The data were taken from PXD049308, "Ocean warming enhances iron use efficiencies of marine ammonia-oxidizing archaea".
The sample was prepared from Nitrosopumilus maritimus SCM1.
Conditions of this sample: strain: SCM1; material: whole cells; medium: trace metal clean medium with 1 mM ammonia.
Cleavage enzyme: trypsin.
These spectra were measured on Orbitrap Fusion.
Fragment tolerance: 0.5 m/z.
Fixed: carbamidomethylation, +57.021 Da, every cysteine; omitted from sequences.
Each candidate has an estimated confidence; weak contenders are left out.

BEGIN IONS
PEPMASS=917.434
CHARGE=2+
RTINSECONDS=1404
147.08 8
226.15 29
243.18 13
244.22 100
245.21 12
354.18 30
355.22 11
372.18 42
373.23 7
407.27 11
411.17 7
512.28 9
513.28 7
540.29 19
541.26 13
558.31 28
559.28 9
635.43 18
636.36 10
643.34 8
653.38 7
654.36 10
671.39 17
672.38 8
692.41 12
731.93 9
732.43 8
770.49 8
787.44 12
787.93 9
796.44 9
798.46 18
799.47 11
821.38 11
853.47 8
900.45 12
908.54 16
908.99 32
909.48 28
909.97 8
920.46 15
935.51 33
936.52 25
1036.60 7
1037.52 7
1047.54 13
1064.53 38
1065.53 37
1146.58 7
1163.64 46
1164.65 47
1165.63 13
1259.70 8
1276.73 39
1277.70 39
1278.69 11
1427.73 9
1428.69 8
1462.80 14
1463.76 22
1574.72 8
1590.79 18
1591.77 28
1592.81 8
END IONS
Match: ENQWLVEHYNNYPK, probability 0.99
Modifications: none; Chemical formula: C84H116N22O25; Monoisotopic mass: 1832.8482 Da; Explained intensity: 59%; Source protein: Geranylgeranyl reductase (Nmar_1514, A9A4V6); Position in protein: 444-457; Taxon: Nitrosopumilus maritimus; Residues the ladder does not order: E1-Q3
Ion assignments:
244.22 → y2
1163.64 → y9
372.18 → b3
1276.73 → y10
1064.53 → y8
935.51 → y7
354.18 → b3-H2O
226.15 → b2-H2O
558.31 → b4
936.52 → y7 iso1
540.29 → b4-H2O
635.43 → y5
1590.79 → b12 or y12
798.46 → y6
671.39 → b5
908.54 → precursor-H2O²⁺
1462.80 → y11
1047.54 → y8-NH3
407.27 → y3
799.47 → y6 iso1
654.36 → b5-NH3
1427.73 → b11
731.93 → y11²⁺
559.28 → b4 iso1
147.08 → y1
672.38 → b5 iso1
770.49 → b6
1428.69 → b11 iso1
1259.70 → y10-NH3
643.34 → a5
373.23 → b3 iso1
1146.58 → y9-NH3
653.38 → b5-H2O
1036.60 → b8